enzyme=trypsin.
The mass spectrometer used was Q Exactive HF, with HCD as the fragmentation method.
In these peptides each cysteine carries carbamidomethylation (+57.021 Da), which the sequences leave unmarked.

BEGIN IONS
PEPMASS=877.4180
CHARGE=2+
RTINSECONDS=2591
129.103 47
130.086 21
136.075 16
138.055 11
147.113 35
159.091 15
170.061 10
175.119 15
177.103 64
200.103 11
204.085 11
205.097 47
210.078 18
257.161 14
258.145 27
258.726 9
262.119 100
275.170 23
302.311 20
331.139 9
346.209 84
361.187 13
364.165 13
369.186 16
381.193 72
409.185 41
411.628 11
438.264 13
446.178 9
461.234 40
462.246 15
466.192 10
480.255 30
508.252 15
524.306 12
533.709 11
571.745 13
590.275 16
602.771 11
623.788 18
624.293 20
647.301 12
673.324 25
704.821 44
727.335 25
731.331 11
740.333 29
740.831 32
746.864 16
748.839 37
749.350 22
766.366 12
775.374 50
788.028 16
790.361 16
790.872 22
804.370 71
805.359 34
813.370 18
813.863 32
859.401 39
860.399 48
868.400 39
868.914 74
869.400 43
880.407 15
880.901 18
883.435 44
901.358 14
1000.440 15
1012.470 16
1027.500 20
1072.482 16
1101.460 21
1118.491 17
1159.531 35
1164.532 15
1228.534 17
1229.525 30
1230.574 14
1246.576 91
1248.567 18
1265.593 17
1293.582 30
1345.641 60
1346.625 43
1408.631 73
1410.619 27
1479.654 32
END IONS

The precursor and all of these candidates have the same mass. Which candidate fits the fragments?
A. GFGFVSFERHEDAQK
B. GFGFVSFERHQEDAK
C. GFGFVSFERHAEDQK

Candidate A.

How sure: 99%
Interpreted peaks: y1 at 147.113, y2 at 275.170, y3 at 346.209, y4 at 461.234, y5 at 590.275, y6 at 727.335, y7 at 883.435, y8 at 1012.470, y9 at 1159.531, y10 at 1246.576, y10 2+ at 623.788, y11 at 1345.641, y11 2+ at 673.324, y12 2+ at 746.864, y13 2+ at 775.374, b2 at 205.097, b3 at 262.119, b4 at 409.185, b5 at 508.252, b9 at 1027.500, b11 at 1293.582, b11 2+ at 647.301, b12 at 1408.631, b12 2+ at 704.821, b13 at 1479.654, b13 2+ at 740.333, b14 2+ at 804.370, y1-H2O at 129.103, y1-NH3 at 130.086, y2-H2O at 257.161, y2-NH3 at 258.145, y13-H2O 2+ at 766.366, b13-H2O 2+ at 731.331, a2 at 177.103, a4 at 381.193, a5 at 480.255, a11 at 1265.593, prec-H2O 2+ at 868.400, prec-NH3 2+ at 868.914, AQ internal at 200.103, y10 2+ 13C at 624.293, b13 2+ 13C at 740.831